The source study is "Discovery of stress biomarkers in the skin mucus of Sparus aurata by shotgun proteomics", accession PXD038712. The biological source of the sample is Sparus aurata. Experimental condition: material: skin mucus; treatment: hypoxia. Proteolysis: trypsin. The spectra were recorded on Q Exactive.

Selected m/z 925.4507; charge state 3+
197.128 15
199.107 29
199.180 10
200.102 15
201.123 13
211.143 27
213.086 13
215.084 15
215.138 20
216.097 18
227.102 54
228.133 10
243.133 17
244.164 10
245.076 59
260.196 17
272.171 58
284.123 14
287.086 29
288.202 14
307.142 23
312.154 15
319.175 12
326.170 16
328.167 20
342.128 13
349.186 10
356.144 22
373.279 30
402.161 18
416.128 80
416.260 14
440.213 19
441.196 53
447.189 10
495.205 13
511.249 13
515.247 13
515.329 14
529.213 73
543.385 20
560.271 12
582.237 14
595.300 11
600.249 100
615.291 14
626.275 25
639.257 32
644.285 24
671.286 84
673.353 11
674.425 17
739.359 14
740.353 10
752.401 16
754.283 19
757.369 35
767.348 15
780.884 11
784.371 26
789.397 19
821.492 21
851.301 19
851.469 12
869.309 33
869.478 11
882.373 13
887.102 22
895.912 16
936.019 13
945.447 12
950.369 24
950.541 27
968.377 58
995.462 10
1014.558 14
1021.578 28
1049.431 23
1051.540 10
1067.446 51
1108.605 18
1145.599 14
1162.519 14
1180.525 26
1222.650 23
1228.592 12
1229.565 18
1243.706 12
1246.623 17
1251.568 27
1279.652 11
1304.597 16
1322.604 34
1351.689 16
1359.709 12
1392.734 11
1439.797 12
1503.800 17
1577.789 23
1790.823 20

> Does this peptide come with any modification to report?
No, nothing to report.

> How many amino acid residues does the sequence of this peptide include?
It contains 25 residues.

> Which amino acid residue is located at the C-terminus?
The residue is lysine (K).

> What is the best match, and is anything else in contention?
ELSQADLPEVDPEENSAEFMGILIK
Probability correct: 99%

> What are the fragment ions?
215.14 is a2 | 243.13 is b2 | 260.20 is y2 | 312.15 is b3-H2O | 326.17 is int. DLP | 342.13 is int. DPE | 356.14 is int. PEE | 373.28 is y3 | 402.16 is int. SQAD | 440.21 is b4-H2O | 441.20 is b4-NH3 | 511.25 is b5-H2O | 543.39 is y5 | 626.28 is b6-H2O | 644.29 is b6 | 674.43 is y6 | 739.36 is b7-H2O | 757.37 is b7 | 780.88 is y14-NH3^2 | 789.40 is y14^2 | 821.49 is y7 | 950.54 is y8 | 1021.58 is y9 | 1108.61 is y10 | 1180.53 is b11-NH3 | 1222.65 is y11 | 1351.69 is y12 | 1577.79 is y14

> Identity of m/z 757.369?
m/z 757.369 = b7; the first 7 residues (ELSQADL), charge 1+.

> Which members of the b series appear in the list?
b2, b6 and b7.